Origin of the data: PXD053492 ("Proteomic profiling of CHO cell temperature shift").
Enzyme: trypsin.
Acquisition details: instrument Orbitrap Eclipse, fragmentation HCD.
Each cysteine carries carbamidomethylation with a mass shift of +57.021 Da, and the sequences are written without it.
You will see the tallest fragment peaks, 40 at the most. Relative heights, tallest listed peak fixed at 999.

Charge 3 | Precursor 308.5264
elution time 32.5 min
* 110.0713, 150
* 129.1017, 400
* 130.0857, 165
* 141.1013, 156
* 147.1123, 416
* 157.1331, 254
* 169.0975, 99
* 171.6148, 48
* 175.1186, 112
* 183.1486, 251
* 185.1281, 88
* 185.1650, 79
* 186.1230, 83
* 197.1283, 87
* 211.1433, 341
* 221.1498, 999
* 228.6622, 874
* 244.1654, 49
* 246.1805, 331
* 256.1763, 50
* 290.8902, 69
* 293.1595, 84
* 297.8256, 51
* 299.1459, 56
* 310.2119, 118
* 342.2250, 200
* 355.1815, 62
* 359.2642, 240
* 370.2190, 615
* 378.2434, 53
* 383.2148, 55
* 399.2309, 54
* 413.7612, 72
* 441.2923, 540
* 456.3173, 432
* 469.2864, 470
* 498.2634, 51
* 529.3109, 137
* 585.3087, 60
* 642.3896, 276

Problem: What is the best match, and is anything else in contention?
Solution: PALLERPK [confident]

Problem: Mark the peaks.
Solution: 129.1017 -> y1-H2O; 130.0857 -> y1-NH3; 141.1013 -> a2; 147.1123 -> y1; 169.0975 -> b2; 244.1654 -> y2; 378.2434 -> y6(2+); 413.7612 -> y7(2+); 529.3109 -> y4; 642.3896 -> y5
Probably co-isolated: VRGGVPLVK, charge 3, m/z 308.87; its peaks: 246.1805 -> y2; 256.1763 -> b2; 359.2642 -> y3; 370.2190 -> b4; 456.3173 -> y4; 469.2864 -> b5